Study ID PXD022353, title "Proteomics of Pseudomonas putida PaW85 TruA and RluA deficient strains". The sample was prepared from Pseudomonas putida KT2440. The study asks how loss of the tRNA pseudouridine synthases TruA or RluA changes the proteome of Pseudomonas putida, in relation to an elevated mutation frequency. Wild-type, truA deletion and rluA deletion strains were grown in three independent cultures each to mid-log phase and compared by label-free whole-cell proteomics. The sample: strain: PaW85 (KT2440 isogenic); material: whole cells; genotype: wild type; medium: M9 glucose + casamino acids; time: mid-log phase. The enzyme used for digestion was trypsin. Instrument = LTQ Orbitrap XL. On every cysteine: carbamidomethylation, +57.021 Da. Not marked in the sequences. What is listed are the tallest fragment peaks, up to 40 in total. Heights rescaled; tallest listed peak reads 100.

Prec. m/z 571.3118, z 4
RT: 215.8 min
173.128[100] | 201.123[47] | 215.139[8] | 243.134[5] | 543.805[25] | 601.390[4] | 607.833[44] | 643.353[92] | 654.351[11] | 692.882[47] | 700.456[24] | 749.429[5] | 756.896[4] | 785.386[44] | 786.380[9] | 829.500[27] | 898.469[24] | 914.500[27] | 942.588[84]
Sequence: KPELDAMLVAQSVAQQLERR - probable, 90%
Mods: none
Formula: C97H168N30O31S
Calculated monoisotopic mass: 2281.2212 Da
Matched intensity: 48%
Bonds covered: 6 of 19
From protein: Small ribosomal subunit protein uS3 (rpsC, Q88QM9)
Location: 108-127
Species: Pseudomonas putida
Measured neutral mass: 2281.218 Da
Stretches of unproven order: K1-A6, S12-R20
Peaks accounted for:
- int EL-CO, 215.139
- int EL, 243.134
- y9^2+, 543.805
- y10^2+, 607.833
- y11^2+, 643.353
- b6, 654.351
- y12^2+, 692.882
- y13^2+, 749.429
- b7, 785.386
- b8, 898.469